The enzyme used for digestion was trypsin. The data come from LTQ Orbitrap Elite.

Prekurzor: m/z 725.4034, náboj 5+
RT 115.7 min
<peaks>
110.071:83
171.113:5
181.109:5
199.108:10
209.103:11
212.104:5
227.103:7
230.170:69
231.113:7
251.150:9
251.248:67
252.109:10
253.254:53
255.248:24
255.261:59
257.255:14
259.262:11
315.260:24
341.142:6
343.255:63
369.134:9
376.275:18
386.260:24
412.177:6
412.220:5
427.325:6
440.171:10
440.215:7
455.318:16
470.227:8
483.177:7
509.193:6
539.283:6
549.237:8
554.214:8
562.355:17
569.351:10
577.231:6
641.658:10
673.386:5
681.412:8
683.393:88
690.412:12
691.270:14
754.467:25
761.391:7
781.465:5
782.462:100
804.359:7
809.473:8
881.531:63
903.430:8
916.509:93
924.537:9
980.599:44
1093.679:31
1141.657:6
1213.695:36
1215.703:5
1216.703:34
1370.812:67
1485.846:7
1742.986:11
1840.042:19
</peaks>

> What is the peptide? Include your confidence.
#1 (+229.16)-IPEGGVVVLHAC(+57.02)AHNPTGVDPK(+229.16)PEQWK(+229.16): 99%

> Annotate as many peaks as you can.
[(782.462, "b6"), (916.509, "y5"), (683.393, "b5"), (110.071, "H immonium"), (230.170, "cleaved tag"), (1370.812, "y7"), (881.531, "b7"), (343.255, "b1"), (980.599, "b8"), (1093.679, "b9"), (754.467, "a6"), (315.260, "a1"), (1840.042, "y12"), (376.275, "y1"), (562.355, "y2"), (455.318, "internal-PK(+229.16)"), (690.412, "y3"), (1742.986, "y11"), (209.103, "internal-HA"), (199.108, "internal-PT"), (569.351, "b3"), (440.171, "internal-HAC(+57.02)A"), (252.109, "internal-HN"), (251.150, "internal-LH"), (369.134, "internal-HAC(+57.02)"), (470.227, "internal-PTGVD"), (681.412, "internal-PK(+229.16)PE"), (809.473, "internal-PK(+229.16)PEQ"), (440.215, "internal-PEGGV"), (483.177, "internal-C(+57.02)AHN"), (1485.846, "y8"), (227.103, "internal-PE"), (539.283, "internal-PEGGVV"), (427.325, "internal-PK(+229.16)-CO"), (171.113, "internal-PT-CO"), (673.386, "y3-NH3"), (181.109, "internal-HA-CO"), (212.104, "internal-NP")]